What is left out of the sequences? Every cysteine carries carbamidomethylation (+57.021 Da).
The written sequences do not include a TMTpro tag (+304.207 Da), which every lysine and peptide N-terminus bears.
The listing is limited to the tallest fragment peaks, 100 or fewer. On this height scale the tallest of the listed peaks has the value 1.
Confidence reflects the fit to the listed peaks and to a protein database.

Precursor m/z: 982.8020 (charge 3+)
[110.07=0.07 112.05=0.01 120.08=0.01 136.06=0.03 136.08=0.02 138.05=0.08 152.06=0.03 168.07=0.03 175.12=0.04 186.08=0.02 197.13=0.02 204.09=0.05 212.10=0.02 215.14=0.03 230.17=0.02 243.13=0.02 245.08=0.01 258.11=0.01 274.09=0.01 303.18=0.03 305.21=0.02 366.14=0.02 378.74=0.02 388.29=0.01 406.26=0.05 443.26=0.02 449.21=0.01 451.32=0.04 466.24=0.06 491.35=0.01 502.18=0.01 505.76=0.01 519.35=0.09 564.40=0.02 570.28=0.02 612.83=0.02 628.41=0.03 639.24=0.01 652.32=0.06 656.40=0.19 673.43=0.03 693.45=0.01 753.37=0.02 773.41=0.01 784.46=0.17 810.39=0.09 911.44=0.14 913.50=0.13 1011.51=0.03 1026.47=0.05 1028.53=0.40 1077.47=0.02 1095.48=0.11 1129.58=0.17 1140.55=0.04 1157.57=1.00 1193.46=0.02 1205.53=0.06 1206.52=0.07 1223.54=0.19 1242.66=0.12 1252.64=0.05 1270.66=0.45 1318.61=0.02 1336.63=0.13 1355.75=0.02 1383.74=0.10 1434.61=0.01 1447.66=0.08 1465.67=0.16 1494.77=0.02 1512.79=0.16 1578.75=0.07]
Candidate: TIHQEDELIEIQS[Phospho]DTGTWYQR (high)
Mods: phosphorylation on S13; Monoisotopic mass: 2945.3769 Da; Error: +2.5 ppm; Cleavages seen: 19 of 20; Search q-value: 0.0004; From protein: Synaptic vesicle glycoprotein 2A (Sv2a, Q02563); Position in protein: 399-419; Observed mass: 2945.384 Da; Stretches of unproven order: I11-Q12
Fragment ions: 110.07 is imm H, 136.08 is imm Y, 175.12 is y1, 215.14 is int(EL-CO), 243.13 is int(EL), 245.08 is int(ED), 258.11 is int(QE), 303.18 is y2, 305.21 is intact tag, 406.26 is b1, 449.21 is y3-NH3, 466.24 is y3, 491.35 is a2, 502.18 is int(QEDE), 505.76 is b6-H2O²⁺, 519.35 is b2, 570.28 is b7-H2O²⁺, 628.41 is a3, 652.32 is y4, 656.40 is b3, 753.37 is y5, 784.46 is b4, 810.39 is y6, 911.44 is y7, 913.50 is b5, 1011.51 is b6-NH3, 1026.47 is y8, 1028.53 is b6, 1095.48 is y9-H3PO4, 1129.58 is a7, 1140.55 is b7-NH3, 1157.57 is b7, 1193.46 is y9, 1223.54 is y10-H3PO4, 1242.66 is a8, 1252.64 is b8-H2O, 1270.66 is b8, 1336.63 is y11-H3PO4, 1355.75 is a9, 1383.74 is b9, 1434.61 is y11, 1465.67 is y12-H3PO4, 1494.77 is b10-H2O, 1512.79 is b10, 1578.75 is y13-H3PO4

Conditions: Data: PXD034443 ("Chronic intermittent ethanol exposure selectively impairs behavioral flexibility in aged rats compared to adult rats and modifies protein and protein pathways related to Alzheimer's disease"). The biological source of the sample is Rattus norvegicus. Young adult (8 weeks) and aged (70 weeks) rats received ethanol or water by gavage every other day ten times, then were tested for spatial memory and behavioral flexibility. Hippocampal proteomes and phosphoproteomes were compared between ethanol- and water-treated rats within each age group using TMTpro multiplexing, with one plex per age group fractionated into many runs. Conditions of this sample: material: hippocampus; time: young adult (8 weeks old at start); extract: phosphopeptide enrichment; tmt mix: ethanol gavage and water gavage rats; fraction: 10. Cleavage enzyme: trypsin. The data come from Q Exactive HF.